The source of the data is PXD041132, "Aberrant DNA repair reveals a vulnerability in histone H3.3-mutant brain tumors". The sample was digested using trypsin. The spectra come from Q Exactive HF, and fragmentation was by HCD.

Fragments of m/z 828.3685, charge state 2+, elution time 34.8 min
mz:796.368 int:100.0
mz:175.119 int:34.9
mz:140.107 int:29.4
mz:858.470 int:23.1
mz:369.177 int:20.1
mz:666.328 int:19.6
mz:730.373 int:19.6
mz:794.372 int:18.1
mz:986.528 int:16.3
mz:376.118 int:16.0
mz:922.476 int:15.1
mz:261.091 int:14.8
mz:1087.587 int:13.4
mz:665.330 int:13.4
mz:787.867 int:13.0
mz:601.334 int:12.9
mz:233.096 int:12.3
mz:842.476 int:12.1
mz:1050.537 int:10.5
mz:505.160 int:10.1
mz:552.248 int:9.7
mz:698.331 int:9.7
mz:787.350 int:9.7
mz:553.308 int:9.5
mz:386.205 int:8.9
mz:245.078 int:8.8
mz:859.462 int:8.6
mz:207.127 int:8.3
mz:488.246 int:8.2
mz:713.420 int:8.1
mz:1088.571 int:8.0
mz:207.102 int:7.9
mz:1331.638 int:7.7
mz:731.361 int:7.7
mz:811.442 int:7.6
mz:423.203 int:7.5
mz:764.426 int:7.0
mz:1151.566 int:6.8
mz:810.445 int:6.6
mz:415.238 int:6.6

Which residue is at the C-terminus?
Arginine [R].

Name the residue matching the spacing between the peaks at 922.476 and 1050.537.
A difference of 128.061 is observed; it matches glutamine (Q), residue mass 128.059.

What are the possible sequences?
MEDETQKELETM(+15.99)R
How sure: 0.99
Runners-up: none

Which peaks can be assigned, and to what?
- 175.119: y1
- 233.096: a2
- 261.091: b2
- 376.118: b3
- 386.205: int. QKE
- 423.203: y3
- 488.246: y4-64
- 505.160: b4
- 552.248: y4
- 601.334: y5-64
- 665.330: y5
- 666.328: y11-64^2+
- 698.331: y11^2+
- 730.373: y6-64
- 794.372: y6
- 796.368: precursor-64^2+
- 858.470: y7-64
- 922.476: y7
- 986.528: y8-64
- 1050.537: y8
- 1151.566: y9
- 1331.638: y11-64

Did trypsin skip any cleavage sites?
missed=1; after K7.